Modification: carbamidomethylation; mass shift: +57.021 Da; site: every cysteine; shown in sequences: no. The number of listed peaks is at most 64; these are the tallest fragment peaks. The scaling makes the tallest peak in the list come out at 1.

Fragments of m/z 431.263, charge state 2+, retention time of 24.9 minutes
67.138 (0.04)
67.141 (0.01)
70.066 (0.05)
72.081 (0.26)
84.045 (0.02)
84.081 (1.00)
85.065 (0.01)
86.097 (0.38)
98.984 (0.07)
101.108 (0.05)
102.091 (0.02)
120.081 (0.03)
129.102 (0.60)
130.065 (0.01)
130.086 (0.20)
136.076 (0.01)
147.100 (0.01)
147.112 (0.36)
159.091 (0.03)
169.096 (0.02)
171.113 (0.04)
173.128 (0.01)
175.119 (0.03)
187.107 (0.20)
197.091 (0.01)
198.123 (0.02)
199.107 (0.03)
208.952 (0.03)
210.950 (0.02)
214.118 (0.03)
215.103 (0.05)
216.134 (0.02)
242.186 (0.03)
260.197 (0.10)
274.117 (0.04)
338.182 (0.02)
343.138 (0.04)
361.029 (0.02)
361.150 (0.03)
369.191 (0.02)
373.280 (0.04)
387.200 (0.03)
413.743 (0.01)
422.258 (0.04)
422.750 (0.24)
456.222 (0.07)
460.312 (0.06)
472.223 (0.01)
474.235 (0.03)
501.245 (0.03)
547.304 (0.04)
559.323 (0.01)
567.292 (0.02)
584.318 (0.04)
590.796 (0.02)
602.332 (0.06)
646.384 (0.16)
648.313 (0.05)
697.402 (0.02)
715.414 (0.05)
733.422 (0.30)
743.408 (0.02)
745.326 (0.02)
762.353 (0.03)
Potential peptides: {"KSWSLLK": "firm"}
Modified residues: none
Calculated mass: 860.5120 Da
Matched intensity: 71%
Backbone bonds with an ion: 6 of 6
Taxon: Nezara viridula
Explained peaks:
84.081: immonium K-NH3
129.102: y1-H2O
86.097: immonium L/I
147.112: y1
733.422: y6
422.750: precursor-NH3²⁺
130.086: y1-NH3
260.197: y2
460.312: y4
602.332: b5
715.414: b6
101.108: a1
422.258: precursor-H2O²⁺
343.138: internal SWS-H2O
584.318: b5-H2O
274.117: internal SW
373.280: y3
159.091: immonium W
474.235: internal SWSL
387.200: internal WSL
361.150: internal SWS
242.186: y2-H2O
199.107: b2-NH3
369.191: internal WSL-H2O
198.123: b2-H2O
216.134: b2
697.402: b6-H2O
472.223: b4-NH3

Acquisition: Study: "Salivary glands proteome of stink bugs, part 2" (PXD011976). Source organism: Nezara viridula. Sample details: material: salivary glands; sex and stage: mature female; extract: soluble protein extract, trypsin digest. The peptides result from digestion with trypsin. Acquired on Q Exactive Plus.